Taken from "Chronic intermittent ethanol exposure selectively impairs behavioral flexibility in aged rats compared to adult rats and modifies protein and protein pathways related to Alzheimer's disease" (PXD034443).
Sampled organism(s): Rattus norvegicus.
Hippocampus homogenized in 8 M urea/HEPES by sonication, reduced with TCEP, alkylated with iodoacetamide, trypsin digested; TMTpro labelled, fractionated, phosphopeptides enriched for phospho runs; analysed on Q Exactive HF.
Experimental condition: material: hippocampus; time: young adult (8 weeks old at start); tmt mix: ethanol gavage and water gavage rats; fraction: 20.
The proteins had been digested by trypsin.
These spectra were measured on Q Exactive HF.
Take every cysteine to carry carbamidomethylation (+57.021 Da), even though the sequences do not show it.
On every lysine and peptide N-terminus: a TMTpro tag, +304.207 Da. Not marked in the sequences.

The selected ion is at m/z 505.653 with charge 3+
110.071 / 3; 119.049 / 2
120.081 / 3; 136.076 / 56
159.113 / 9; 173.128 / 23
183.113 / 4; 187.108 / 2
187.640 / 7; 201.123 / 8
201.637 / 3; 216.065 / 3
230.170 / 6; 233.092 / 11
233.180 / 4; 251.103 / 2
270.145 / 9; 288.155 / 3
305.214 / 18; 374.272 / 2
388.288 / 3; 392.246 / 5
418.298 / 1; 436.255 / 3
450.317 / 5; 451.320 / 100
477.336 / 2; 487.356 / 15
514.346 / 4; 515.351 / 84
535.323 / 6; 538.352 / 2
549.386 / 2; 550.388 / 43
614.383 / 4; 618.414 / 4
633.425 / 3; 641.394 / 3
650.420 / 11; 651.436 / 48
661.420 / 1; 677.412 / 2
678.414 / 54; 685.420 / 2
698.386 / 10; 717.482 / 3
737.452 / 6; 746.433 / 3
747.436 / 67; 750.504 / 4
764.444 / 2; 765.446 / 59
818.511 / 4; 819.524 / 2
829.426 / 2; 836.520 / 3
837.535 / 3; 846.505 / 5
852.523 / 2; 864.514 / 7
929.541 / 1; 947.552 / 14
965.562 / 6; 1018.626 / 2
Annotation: 136.08: Imm-Y | 159.11: int SV-CO | 173.13: int VT-CO | 183.11: int VT-H2O | 187.11: int SV | 201.12: int VT | 233.09: int YS-H2O | 251.10: int YS | 270.15: int SVT-H2O | 288.16: int SVT | 305.21: intact tag | 374.27: a1 | 451.32: y1 | 487.36: a2 | 515.35: b2 | 550.39: y2 | 633.43: y3-H2O | 650.42: a3 | 651.44: y3 | 678.41: b3 | 737.45: a4 | 747.44: b4-H2O | 750.50: y4 | 765.45: b4 | 819.52: y5-H2O | 836.52: a5 | 837.54: y5 | 846.51: b5-H2O | 864.51: b5 | 947.55: b6-H2O | 965.56: b6
Call: PLYSVTVK [99%]
Elemental formula: C59[13C]14H121N11[15N]4O18
Explained intensity: 86%
Organism: Rattus norvegicus
Observed mass: 1513.937 Da